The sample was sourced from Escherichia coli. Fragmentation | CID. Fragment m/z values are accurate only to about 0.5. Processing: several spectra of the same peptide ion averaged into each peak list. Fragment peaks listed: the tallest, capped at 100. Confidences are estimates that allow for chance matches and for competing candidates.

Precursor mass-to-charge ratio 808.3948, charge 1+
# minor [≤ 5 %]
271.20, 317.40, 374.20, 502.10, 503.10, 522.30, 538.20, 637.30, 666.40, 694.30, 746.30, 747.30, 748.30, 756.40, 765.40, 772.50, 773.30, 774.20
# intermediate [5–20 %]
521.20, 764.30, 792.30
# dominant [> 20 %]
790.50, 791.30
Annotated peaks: y6 (694.30); precursor-H2O (790.50); precursor-NH3 (791.30)
Peptide: NGVFTDR
Probability: 99%
PTMs: none; Molecular formula: C34H53N11O12; Matched intensity: 67%; Protein match: Catalase-peroxidase (katG, P13029); Position in protein: 628-634; Order taken from the database: G2-R7